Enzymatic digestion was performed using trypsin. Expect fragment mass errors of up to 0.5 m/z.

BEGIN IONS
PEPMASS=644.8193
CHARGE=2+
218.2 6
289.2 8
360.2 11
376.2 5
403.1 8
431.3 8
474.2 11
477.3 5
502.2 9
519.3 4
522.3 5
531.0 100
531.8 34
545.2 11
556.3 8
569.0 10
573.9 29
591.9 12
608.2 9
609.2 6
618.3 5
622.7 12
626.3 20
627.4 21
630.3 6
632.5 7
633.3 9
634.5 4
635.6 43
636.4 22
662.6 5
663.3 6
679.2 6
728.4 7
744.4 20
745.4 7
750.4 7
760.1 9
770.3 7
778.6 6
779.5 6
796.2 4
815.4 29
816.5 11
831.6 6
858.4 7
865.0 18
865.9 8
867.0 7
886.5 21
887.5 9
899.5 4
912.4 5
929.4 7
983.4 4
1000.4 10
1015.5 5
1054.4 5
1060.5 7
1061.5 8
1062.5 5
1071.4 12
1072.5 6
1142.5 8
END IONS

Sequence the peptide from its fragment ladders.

Precursor: m/z 644.8193; charge: 2+; neutral mass: 1287.624 Da.

Beginning at water plus a proton (19.018), read the y ions from the C-terminus:
y2 218.2: +199.2 = possibly A + K/Q
y3 289.2: +71.0 = A
y4 360.2: +71.0 = A
y5 431.3: +71.1 = A
y6 502.2: +70.9 = A
y7 630.3: +128.1 = K/Q
y8 744.4: +114.1 = N
y9 815.4: +71.0 = A
y10 886.5: +71.1 = A
y11 1015.5: +129.0 = E
MH+ exceeds the last y ion by 273.1, corresponding to possibly C(+57.02) + L/I, or S + W

b ladder as read from the N-terminus, with a proton (1.007) as the base:
b? 403.1: +402.1 = a gap, not read here
b? 474.2: +71.1 = A
b? 545.2: +71.0 = A
b? 858.4: +313.2 = a gap, not read here
b? 929.4: +71.0 = A
b? 1000.4: +71.0 = A
b? 1071.4: +71.0 = A
b? 1142.5: +71.1 = A
Subtract the last b ion from the whole peptide (MH+, less water): 128.1 = K/Q

Combined: <273.1>EAAN(K/Q)AAAAA(K/Q). These steps give only the mass of each gap.

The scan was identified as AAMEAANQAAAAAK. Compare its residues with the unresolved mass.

Gap 273.1 -> AAM (273.115)
Calculated mass 1287.624 Da; observed 1287.624 Da.

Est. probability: 99%
Fragment annotation: 218.2 y2 | 289.2 y3 | 360.2 y4 | 403.1 b4 | 431.3 y5 | 474.2 b5 | 502.2 y6 | 545.2 b6 | 573.9 y12++ | 630.3 y7 | 635.6 precursor-H2O++ | 744.4 y8 | 745.4 y8 iso1 | 770.3 b8-NH3 | 815.4 y9 | 816.5 y9 iso1 | 858.4 b9 | 886.5 y10 | 887.5 y10 iso1 | 912.4 b10-NH3 | 929.4 b10 | 983.4 b11-NH3 | 1000.4 b11 | 1015.5 y11 | 1054.4 b12-NH3 | 1071.4 b12 | 1072.5 b12 iso1 | 1142.5 b13